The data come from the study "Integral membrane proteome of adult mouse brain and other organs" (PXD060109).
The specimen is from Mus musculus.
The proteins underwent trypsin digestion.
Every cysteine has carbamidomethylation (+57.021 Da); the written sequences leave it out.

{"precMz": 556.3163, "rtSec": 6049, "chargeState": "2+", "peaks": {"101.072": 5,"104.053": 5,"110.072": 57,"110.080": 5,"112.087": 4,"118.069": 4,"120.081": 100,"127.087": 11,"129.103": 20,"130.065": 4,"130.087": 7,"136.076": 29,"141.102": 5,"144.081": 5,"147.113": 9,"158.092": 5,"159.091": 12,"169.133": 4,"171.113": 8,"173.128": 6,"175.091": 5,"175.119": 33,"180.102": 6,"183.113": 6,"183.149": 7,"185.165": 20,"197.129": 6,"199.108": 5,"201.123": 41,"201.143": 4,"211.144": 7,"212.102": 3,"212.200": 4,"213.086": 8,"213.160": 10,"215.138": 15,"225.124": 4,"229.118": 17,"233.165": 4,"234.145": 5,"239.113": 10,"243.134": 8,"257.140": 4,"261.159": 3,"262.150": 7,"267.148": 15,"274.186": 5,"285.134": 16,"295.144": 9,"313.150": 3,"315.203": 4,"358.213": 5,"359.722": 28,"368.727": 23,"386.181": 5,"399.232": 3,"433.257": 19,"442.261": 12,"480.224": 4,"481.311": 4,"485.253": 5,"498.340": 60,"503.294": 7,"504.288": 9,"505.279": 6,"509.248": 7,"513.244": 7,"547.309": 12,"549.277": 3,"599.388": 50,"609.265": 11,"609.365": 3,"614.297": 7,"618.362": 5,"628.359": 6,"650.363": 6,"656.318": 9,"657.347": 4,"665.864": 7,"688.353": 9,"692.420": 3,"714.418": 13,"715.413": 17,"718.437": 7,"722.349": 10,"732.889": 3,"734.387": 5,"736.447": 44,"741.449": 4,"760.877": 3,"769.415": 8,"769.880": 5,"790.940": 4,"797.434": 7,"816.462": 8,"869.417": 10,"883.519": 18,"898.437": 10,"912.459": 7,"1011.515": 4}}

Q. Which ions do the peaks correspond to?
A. 120.081: imm(F), 498.340: y4, 110.072: imm(H), 599.388: y5, 736.447: y6, 201.123: a2, 175.119: y1, 359.722: y6-H2O++, 368.727: y6++, 433.257: y7-H2O++, 883.519: y7, 229.118: b2, 285.134: FH internal, 442.261: y7++, 547.309: precursor-H2O++, 239.113: HT internal, 171.113: TP-CO internal, 211.144: PI internal, 513.244: b4, 718.437: y6-H2O, 614.297: b5, 183.149: PI-CO internal, 386.181: FHT internal, 485.253: a4, 199.108: TP internal, 158.092: y1-NH3, 233.165: LF-CO internal, 112.087: imm(R-NH3), 257.140: FH-CO internal, 481.311: y4-NH3, 261.159: LF internal

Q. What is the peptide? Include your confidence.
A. DLFHTPILR
P(correct): 99%
Alternative assignments: none in contention